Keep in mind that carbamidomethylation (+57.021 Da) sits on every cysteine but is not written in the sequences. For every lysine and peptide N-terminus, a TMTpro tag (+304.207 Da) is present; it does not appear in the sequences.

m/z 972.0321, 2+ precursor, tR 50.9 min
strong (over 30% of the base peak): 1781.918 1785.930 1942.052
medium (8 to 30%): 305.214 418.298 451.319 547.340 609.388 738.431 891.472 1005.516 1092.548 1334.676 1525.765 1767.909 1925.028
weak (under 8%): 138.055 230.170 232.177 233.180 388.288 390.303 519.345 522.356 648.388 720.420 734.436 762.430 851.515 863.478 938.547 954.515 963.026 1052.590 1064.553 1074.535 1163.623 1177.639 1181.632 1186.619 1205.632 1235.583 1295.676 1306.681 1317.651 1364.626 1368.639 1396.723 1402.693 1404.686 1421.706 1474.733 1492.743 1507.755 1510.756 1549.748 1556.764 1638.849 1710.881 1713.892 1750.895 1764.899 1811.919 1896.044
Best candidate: IETNENSLESAK [confident, 99%]
Molecular formula: C70[13C]14H141N17[15N]4O30; Theoretical neutral mass: 1942.0504 Da; Intensity explained: 49%; Cleavages seen: 11 of 11; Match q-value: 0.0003; From protein: Cytoskeleton-associated protein 4 (Ckap4, D3ZH41); Position in protein: 540-551; Protein's organism: Rattus norvegicus; Observed mass: 1942.050 Da; Order taken from the database: none
Labelled peaks: 418.298 b1 | 609.388 y3 | 451.319 y1 | 1334.676 b9 | 547.340 b2 | 738.431 y4 | 891.472 b5 | 1092.548 b7 | 1005.516 b6 | 305.214 cleaved tag | 1525.765 y11 | 1052.590 y7 | 963.026 p-H2O^2 | 390.303 a1 | 522.356 y2 | 1205.632 b8 | 938.547 y6 | 762.430 b4 | 648.388 b3 | 1396.723 y10 | 1421.706 b10 | 851.515 y5 | 1492.743 b11 | 1181.632 y8 | 1295.676 y9 | 1074.535 b7-H2O | 1474.733 b11-H2O | 863.478 a5 | 1177.639 a8 | 1064.553 a7 | 720.420 y4-H2O | 1507.755 y11-H2O | 1317.651 b9-NH3 | 519.345 a2 | 1306.681 a9 | 1163.623 y8-H2O | 734.436 a4 | 1404.686 b10-NH3

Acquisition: This sample is of Rattus norvegicus origin. The sample: material: hippocampus; time: aged (70 weeks old at start); tmt mix: ethanol gavage and water gavage rats; fraction: 18. Digestion: trypsin. Which instrument? Q Exactive HF.